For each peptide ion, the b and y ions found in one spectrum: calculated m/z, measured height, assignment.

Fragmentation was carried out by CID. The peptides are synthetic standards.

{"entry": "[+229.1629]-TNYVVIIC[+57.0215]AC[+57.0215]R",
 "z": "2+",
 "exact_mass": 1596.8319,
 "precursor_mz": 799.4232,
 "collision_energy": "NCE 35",
 "mz": [331.218,335.150,406.187,445.261,446.231,566.217,577.296,608.324,634.318,679.301,707.393,792.385,806.461,891.454,919.545,990.522,1032.629,1153.586,1192.660,1263.697,1267.629,1423.728],
 "intensity": [16,2,6,22,10,27,2,57,10,55,100,33,61,88,90,55,49,33,10,8,47,10],
 "label": ["b1+","y2+","y3+","b2+","y7++","y4+","y9++","b3+","y10++","y5+","b4+","y6+","b5+","y7+","b6+","y8+","b7+","y9+","b8+","b9+","y10+","b10+"]}

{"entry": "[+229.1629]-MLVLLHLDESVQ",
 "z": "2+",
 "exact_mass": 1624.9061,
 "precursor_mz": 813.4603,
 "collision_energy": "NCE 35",
 "mz": [361.211,468.799,474.295,525.341,573.363,582.854,633.359,647.376,686.447,690.892,740.426,827.389,936.590,940.473,1049.674,1053.557,1164.701,1265.710,1293.744],
 "intensity": [2,33,7,28,14,49,9,95,28,100,21,14,23,7,16,5,7,2,5],
 "label": ["b1+","b6++","b2+","b7++","b3+","b8++","y11++","b9++","b4+","b10++","b11++","y7+","b6+","y8+","b7+","y9+","b8+","y11+","b9+"]}

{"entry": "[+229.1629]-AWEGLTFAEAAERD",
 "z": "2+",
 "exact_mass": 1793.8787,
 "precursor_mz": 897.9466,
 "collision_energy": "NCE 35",
 "mz": [290.146,301.207,419.188,487.287,490.226,561.263,561.775,616.329,673.351,690.305,747.847,761.342,786.435,831.428,887.482,908.411,1009.458,1034.551,1105.588,1122.543,1179.564,1234.631,1305.668,1308.607,1376.705,1494.686,1505.747],
 "intensity": [7,23,3,23,5,45,7,54,31,9,1,16,38,100,15,15,38,17,26,11,86,49,17,32,10,42,12],
 "label": ["y2+","b1+","y3+","b2+","y4+","y5+","y10++","b3+","b4+","y6+","y13++","y7+","b5+","b13++","b6+","y8+","y9+","b7+","b8+","y10+","y11+","b9+","b10+","y12+","b11+","y13+","b12+"]}

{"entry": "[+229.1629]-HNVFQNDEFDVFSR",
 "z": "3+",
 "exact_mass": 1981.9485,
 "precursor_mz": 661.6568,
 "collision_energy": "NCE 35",
 "mz": [241.140,262.151,367.229,481.272,508.288,564.751,580.340,623.315,628.781,680.828,702.315,727.409,738.341,770.383,787.875,855.467,861.410,899.426,904.926,969.510,1014.453,1128.496,1256.554,1403.623],
 "intensity": [4,4,6,8,14,3,49,100,8,18,17,24,38,36,13,9,8,18,4,1,14,20,5,2],
 "label": ["b2++","y2+","b1+","b2+","y4+","y9++","b3+","y5+","y10++","b9++","y11++","b4+","b10++","y6+","b11++","b5+","b12++","y7+","b13++","b6+","y8+","y9+","y10+","y11+"]}

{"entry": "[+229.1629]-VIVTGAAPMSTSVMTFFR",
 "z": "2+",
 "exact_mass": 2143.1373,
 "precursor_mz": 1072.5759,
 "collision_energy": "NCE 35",
 "mz": [329.239,442.323,469.256,541.391,570.303,642.439,699.460,701.344,770.497,800.412,841.534,887.444,938.587,988.492,1156.660,1206.565,1257.707,1303.617,1374.654,1443.808,1445.692,1502.713,1574.848,1603.761,1675.896,1702.829,1815.913,1970.033],
 "intensity": [16,31,2,31,3,18,22,6,53,3,67,5,2,5,2,3,2,100,35,3,14,36,2,41,1,24,21,2],
 "label": ["b1+","b2+","y3+","b3+","y4+","b4+","b5+","y5+","b6+","y6+","b7+","y7+","b8+","y8+","b10+","y10+","b11+","y11+","y12+","b13+","y13+","y14+","b14+","y15+","b15+","y16+","y17+","b17+"]}

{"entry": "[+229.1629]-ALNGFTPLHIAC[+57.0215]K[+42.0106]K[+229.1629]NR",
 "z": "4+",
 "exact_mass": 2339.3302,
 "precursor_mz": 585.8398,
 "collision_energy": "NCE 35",
 "mz": [301.207,408.766,414.291,433.250,470.945,488.782,503.296,524.300,528.334,536.978,565.646,590.837,605.008,647.379,649.372,682.898,684.732,705.914,722.747,732.424,754.440,804.964,816.525,833.472,1026.595,1043.609],
 "intensity": [3,7,4,29,2,3,51,22,9,5,2,2,1,3,41,1,1,15,3,16,100,15,3,18,1,3],
 "label": ["b1+","y4++","b2+","y8+++","y9+++","y5++","y10+++","y6++","b3+","y11+++","b13+++","b9++","y13+++","b10++","y8++","b11++","b14+++","y9++","b15+++","b5+","y10++","y11++","y4+","b6+","b14++","b8+"]}

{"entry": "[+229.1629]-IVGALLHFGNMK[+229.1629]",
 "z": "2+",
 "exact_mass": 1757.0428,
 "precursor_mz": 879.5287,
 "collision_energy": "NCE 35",
 "mz": [343.254,376.276,442.323,467.308,481.758,499.344,507.316,540.842,569.353,570.381,594.842,621.359,626.374,630.360,658.871,678.381,683.465,691.894,708.405,796.549,825.449,933.608,962.508,1075.592,1080.677,1137.698,1188.676,1251.741,1259.713,1316.735,1382.782,1415.803],
 "intensity": [27,23,16,3,5,16,8,2,3,46,2,10,6,1,6,55,79,4,19,86,73,36,100,47,18,6,23,9,11,32,18,29],
 "label": ["b1+","y1+","b2+","b7++","y6++","b3+","y2+","b8++","b9++","b4+","y8++","y3+","b10++","y9++","y10++","y4+","b5+","b11++","y11++","b6+","y5+","b7+","y6+","y7+","b8+","b9+","y8+","b10+","y9+","y10+","b11+","y11+"]}

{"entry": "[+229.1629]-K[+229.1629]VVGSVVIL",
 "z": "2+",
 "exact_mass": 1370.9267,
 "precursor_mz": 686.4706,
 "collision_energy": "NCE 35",
 "mz": [245.186,344.254,421.797,443.323,465.313,514.847,564.381,587.428,620.923,686.445,785.565,929.618,1028.687,1127.755],
 "intensity": [1,1,1,1,12,51,100,3,71,1,2,2,6,6],
 "label": ["y2+","y3+","b4++","y4+","b5++","b6++","b7++","b1+","b8++","y7+","b3+","b5+","b6+","b7+"]}

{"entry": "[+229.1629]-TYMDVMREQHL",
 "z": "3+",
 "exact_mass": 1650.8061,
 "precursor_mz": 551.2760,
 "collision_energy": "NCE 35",
 "mz": [269.161,341.685,397.219,456.740,494.281,514.253,526.262,563.783,625.322,628.304,682.363,692.334,740.349,760.863,813.404,839.417],
 "intensity": [4,1,2,50,31,85,2,3,2,25,3,100,32,32,3,3],
 "label": ["y2+","y5++","y3+","y7++","b2+","y8++","y4+","b7++","b3+","b8++","y5+","b9++","b4+","b10++","y6+","b5+"]}

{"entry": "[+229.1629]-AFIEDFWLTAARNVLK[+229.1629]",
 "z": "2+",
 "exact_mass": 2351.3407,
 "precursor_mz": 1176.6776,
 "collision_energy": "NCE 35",
 "mz": [376.276,448.276,489.360,561.360,588.428,607.893,690.402,700.932,702.471,774.467,805.429,825.946,831.980,858.572,882.967,896.501,929.609,932.501,952.498,989.043,1000.646,1026.578,1101.694,1138.577,1214.778,1251.661,1352.709,1400.858,1423.746,1494.783,1547.926,1650.884,1662.953,1764.927,1791.995,1863.995,1905.080,1977.080],
 "intensity": [19,13,11,13,4,2,19,3,7,94,100,4,13,8,6,5,14,13,29,17,17,15,37,23,25,23,8,20,4,7,84,5,19,3,16,9,9,18],
 "label": ["y1+","b2+","y2+","b3+","y3+","y9++","b4+","y10++","y4+","y11++","b5+","b12++","y12++","y5+","b13++","y13++","y6+","b14++","b6+","b15++","y7+","y15++","y8+","b7+","y9+","b8+","b9+","y10+","b10+","b11+","y11+","b12+","y12+","b13+","y13+","b14+","y14+","b15+"]}

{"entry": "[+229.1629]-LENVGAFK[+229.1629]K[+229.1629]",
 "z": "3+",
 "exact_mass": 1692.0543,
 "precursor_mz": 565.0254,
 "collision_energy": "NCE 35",
 "mz": [343.254,367.270,376.276,440.805,472.297,476.323,504.834,554.368,586.340,611.390,659.400,675.911,685.408,733.534,742.430,813.467,880.602,1008.661],
 "intensity": [44,22,56,67,78,44,89,22,56,100,56,100,44,44,22,22,11,22],
 "label": ["b1+","y2++","y1+","y3++","b2+","y4++","y5++","y6++","b3+","y7++","b8++","y8++","b4+","y2+","b5+","b6+","y3+","y5+"]}

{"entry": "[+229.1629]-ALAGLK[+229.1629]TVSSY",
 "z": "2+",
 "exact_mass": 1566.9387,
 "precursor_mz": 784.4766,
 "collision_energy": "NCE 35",
 "mz": [269.113,301.207,414.291,455.214,457.263,485.328,506.850,542.350,556.261,557.373,577.835,606.908,634.377,650.424,655.434,693.940,913.519,1012.692,1026.603,1083.625,1113.740,1154.662,1212.808,1267.746],
 "intensity": [1,14,17,1,4,15,34,9,7,42,2,39,4,63,11,100,16,18,4,17,4,18,1,12],
 "label": ["y2+","b1+","b2+","y4+","y6++","b3+","b6++","b4+","y5+","b7++","y9++","b8++","y10++","b9++","b5+","b10++","y6+","b6+","y7+","y8+","b7+","y9+","b8+","y10+"]}